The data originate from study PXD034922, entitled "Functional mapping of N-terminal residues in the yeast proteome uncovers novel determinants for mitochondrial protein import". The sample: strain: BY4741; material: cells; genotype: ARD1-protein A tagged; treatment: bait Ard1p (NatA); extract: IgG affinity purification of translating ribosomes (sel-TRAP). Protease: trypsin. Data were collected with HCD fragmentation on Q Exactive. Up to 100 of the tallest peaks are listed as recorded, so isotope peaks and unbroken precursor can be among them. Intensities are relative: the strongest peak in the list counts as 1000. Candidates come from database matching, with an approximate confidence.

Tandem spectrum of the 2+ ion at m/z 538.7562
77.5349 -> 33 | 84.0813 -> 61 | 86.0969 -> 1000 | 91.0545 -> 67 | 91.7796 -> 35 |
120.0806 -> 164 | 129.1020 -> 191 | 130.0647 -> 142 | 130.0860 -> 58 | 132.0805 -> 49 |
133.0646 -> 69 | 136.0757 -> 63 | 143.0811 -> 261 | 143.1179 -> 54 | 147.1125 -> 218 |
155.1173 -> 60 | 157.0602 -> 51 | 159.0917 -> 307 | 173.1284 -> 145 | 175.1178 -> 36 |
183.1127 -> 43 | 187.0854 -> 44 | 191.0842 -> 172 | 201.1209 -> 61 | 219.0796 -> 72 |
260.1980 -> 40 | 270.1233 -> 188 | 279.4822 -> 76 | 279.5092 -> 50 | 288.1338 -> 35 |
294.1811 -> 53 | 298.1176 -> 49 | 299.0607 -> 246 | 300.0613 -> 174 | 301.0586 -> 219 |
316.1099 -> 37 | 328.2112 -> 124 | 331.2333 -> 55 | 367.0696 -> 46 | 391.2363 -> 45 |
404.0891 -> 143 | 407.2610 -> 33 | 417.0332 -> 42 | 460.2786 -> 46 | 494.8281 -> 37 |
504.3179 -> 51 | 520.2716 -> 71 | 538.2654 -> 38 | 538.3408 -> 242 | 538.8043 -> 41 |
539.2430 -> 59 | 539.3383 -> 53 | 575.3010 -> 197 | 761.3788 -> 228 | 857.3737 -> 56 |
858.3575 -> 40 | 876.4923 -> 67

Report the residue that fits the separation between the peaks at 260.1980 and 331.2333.
The residue mass of alanine (A) is 71.0371, which matches the gap of 71.0353.

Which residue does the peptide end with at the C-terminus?
K = lysine.

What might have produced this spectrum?
EWWDEALK [99%]

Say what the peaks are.
86.10 (immonium L/I), 159.09 (immonium W), 761.38 (y(6)), 147.11 (y(1)), 575.30 (y(5)), 129.10 (y(1)-H2O), 84.08 (immonium K-NH3), 130.09 (y(1)-NH3), 331.23 (y(3)), 298.12 (b(2)-H2O), 460.28 (y(4)), 260.20 (y(2)), 288.13 (a(2))

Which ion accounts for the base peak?
m/z 86.0969 = immonium L/I; the immonium ion of leucine or isoleucine.

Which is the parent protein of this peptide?
DNA polymerase epsilon catalytic subunit A (POL2, P21951), residues 1797 to 1804.

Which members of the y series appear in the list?
y1, y2, y3, y4, y5 and y6.